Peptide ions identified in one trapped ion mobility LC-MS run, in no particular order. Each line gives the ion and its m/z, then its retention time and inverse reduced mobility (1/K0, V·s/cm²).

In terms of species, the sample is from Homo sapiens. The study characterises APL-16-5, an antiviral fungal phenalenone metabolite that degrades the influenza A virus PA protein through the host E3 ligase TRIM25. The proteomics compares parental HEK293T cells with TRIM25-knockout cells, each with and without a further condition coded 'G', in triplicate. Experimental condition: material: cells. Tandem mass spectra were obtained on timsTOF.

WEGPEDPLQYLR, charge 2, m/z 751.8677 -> 1/K0 1.032, RT 69.0 min
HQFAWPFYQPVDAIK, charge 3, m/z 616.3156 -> 1/K0 0.892, RT 68.3 min
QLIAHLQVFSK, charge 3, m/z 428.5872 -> 1/K0 0.822, RT 44.3 min
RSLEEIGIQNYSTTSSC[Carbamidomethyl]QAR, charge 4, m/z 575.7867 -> 1/K0 0.877, RT 33.0 min
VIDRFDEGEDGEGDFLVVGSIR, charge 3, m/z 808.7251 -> 1/K0 1.053, RT 63.5 min
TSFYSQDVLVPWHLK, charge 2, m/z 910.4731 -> 1/K0 1.130, RT 67.0 min
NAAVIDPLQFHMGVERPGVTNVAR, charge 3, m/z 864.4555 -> 1/K0 1.037, RT 56.5 min
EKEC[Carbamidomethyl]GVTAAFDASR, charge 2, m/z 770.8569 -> 1/K0 1.009, RT 22.1 min
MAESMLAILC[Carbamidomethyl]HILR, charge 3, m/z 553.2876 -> 1/K0 0.865, RT 86.3 min
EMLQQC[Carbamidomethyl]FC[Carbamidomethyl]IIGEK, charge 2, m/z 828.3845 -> 1/K0 1.082, RT 56.9 min
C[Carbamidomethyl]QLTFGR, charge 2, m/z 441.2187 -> 1/K0 0.812, RT 49.4 min
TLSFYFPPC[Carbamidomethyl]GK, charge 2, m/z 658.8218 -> 1/K0 0.942, RT 59.9 min
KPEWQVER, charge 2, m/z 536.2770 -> 1/K0 0.892, RT 13.9 min
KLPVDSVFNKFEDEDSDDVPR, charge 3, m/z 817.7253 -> 1/K0 1.002, RT 53.1 min
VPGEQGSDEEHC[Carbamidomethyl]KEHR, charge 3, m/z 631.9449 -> 1/K0 0.865, RT 6.5 min
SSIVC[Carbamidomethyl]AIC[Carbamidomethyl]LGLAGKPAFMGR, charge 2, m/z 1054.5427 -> 1/K0 1.306, RT 72.9 min
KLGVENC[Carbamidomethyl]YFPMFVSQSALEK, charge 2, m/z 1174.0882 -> 1/K0 1.282, RT 68.3 min
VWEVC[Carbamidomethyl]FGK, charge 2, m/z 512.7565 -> 1/K0 0.842, RT 47.2 min
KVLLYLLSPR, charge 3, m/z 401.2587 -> 1/K0 0.771, RT 54.6 min
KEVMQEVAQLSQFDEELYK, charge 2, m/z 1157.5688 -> 1/K0 1.274, RT 66.4 min